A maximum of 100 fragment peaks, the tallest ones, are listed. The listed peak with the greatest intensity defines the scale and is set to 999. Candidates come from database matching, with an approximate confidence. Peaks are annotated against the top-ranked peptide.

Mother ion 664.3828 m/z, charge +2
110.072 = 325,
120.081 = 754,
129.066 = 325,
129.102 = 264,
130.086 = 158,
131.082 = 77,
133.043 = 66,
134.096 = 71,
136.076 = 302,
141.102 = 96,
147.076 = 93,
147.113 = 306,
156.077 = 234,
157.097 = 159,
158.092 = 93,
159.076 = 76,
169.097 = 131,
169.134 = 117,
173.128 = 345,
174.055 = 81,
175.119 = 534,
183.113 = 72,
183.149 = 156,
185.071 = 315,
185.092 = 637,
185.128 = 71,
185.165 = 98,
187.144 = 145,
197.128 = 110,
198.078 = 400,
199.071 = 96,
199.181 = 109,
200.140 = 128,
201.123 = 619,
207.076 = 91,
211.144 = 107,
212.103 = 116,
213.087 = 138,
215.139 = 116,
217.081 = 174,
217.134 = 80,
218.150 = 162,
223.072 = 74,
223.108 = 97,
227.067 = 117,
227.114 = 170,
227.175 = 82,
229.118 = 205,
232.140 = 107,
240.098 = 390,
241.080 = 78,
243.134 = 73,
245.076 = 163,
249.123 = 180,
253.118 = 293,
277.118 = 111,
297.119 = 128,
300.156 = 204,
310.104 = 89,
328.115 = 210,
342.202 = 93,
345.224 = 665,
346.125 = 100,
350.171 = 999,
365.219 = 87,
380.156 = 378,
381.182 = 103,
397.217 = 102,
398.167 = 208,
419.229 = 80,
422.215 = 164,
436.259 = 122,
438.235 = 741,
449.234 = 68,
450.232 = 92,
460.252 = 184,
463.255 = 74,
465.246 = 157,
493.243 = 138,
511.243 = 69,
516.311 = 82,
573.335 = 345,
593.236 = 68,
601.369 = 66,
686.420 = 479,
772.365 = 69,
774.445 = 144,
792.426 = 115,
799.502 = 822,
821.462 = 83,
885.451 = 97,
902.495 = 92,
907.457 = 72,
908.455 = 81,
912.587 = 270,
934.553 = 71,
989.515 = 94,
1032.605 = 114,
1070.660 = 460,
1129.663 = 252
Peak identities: 175.119 -> y1 +R, 232.140 -> y2 +G, 345.224 -> y3 +I, 460.252 -> y4 +D, 573.335 -> y5 +L, 686.420 -> y6 +I, 799.502 -> y7 +L, 912.587 -> y8 +I, 1070.660 -> y10 +GT, 158.092 -> y1-NH3, 240.098 -> b2-H2O, 241.080 -> b2-NH3, 297.119 -> b3-H2O, 398.167 -> b4-H2O, 342.202 -> int. ILD
Call: EQGTILILDIGR
Match confidence: secure, 99%
Modified residues: none
Formula: C58H102N16O19
Calculated monoisotopic mass: 1326.7507 Da
Share of listed intensity explained: 25%
Order not shown by the fragments: E1-Q2, G3-T4

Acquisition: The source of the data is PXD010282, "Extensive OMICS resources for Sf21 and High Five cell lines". The study's record names Spodoptera frugiperda and Trichoplusia ni. Sample conditions: strain: Sf21; material: cells; extract: tryptic peptides, high pH reversed-phase prefractionated; method: MaxQuant Andromeda peak list, HCD FTMS. Digestion was done with trypsin. Fragment peaks have been charge-reduced to 1+ wherever their charge could be determined.